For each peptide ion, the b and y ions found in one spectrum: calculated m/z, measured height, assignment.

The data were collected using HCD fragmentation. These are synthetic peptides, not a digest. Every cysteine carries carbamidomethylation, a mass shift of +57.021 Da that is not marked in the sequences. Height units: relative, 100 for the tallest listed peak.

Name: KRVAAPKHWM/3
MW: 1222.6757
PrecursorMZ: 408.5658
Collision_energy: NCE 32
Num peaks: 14
150.058 74 y1
228.158 26 b4(2+)
285.203 24 b2
312.203 22 b6(2+)
336.138 30 y2
349.676 43 y5(2+)
444.780 43 b8(2+)
455.309 40 b4
473.197 56 y3
526.346 90 b5
601.292 17 y4
623.399 43 b6
698.344 36 y5
751.494 100 b7

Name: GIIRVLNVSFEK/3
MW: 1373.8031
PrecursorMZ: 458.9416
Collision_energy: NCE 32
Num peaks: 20
147.113 22 y1
171.113 12 b2
220.653 5 b4(2+)
270.187 7 b5(2+)
276.155 18 y2
326.729 1 b6(2+)
383.750 1 b7(2+)
423.224 19 y3
440.298 17 b4
510.256 48 y4
539.366 19 b5
546.314 13 y9(2+)
602.856 100 y10(2+)
609.324 15 y5
652.450 13 b6
723.367 16 y6
766.493 35 b7
836.451 1 y7
865.562 1 b8
935.520 3 y8

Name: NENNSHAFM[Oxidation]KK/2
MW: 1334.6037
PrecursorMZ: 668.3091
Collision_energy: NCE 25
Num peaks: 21
147.113 25 y1
244.093 20 b2
275.208 11 y2
358.136 3 b3
422.243 8 y3
472.179 4 b4
546.766 37 y9(2+)
559.211 4 b5
569.312 14 y4
595.256 10 b10(2+)
611.288 24 y10(2+)
640.349 100 y5
696.270 9 b6
767.307 12 b7
777.408 14 y6
864.440 31 y7
914.375 10 b8
978.483 8 y8
1061.411 9 b9
1092.526 14 y9
1189.505 12 b10

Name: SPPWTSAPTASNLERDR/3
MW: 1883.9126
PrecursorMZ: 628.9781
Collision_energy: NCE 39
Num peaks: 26
175.119 80 y1
185.092 60 b2
223.627 5 y3(2+)
282.145 16 b3
290.146 8 y2
445.228 2 y7(2+)
446.247 5 y3
468.224 3 b4
480.746 5 y8(2+)
531.270 3 y9(2+)
569.272 2 b5
575.290 3 y4
579.797 63 y10(2+)
615.315 30 y11(2+)
658.831 47 y12(2+)
709.355 85 y13(2+)
802.395 60 y14(2+)
824.394 2 b8
850.921 100 y15(2+)
889.449 6 y7
960.486 3 y8
1061.533 4 y9
1158.586 16 y10
1229.623 4 y11
1316.655 4 y12
1417.703 3 y13

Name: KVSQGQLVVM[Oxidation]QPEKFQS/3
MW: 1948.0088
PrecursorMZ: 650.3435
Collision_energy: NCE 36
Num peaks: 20
106.050 42 y1
228.171 9 b2
234.108 9 y2
314.674 21 b6(2+)
368.187 23 y6(2+)
371.216 19 b7(2+)
381.177 7 y3
420.751 7 b8(2+)
470.285 10 b9(2+)
500.283 7 b5
509.272 27 y4
628.341 65 b6
638.314 9 y5
735.367 100 y6
741.425 96 b7
840.494 100 b8
858.461 9 b15(2+)
939.562 37 b9
1010.461 13 y8
1086.598 8 b10

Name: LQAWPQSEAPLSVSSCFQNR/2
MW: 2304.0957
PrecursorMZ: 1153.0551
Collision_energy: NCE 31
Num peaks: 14
175.119 9 y1
242.150 50 b2
313.187 98 b3
499.266 17 b4
898.384 43 y7
903.926 53 y16(2+)
996.965 18 y17(2+)
997.452 20 y8
1084.484 23 y9
1294.621 100 y11
1365.658 37 y12
1494.701 13 y13
1581.733 20 y14
1806.844 59 y16

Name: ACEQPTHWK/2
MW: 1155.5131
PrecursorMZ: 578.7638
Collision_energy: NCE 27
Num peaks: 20
147.113 11 y1
232.075 76 b2
333.192 27 y2
334.679 1 y5(2+)
361.118 28 b3
398.709 1 y6(2+)
463.230 6 y7(2+)
470.251 12 y3
489.176 16 b4
505.711 1 b8(2+)
543.245 47 y8(2+)
571.299 7 y4
586.229 1 b5
668.352 100 y5
687.277 2 b6
796.410 11 y6
824.336 11 b7
925.453 55 y7
1010.415 6 b8
1085.483 1 y8

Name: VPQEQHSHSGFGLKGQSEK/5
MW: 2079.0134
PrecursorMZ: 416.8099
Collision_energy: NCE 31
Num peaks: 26
147.113 54 y1
197.128 6 b2
276.155 8 y2
331.850 6 y9(3+)
338.685 27 y6(2+)
344.162 3 b9(3+)
363.187 24 y3
395.227 6 y7(2+)
423.738 39 y8(2+)
425.554 11 y12(3+)
454.230 4 b4
454.565 19 y13(3+)
491.246 7 y4
497.272 19 y9(2+)
500.251 16 y14(3+)
525.783 20 y10(2+)
548.267 100 y5
569.299 39 y11(2+)
585.952 10 y16(3+)
628.638 7 y17(3+)
637.828 26 y12(2+)
676.362 36 y6
681.344 16 y13(2+)
749.873 7 y14(2+)
846.468 12 y8
1137.590 6 y11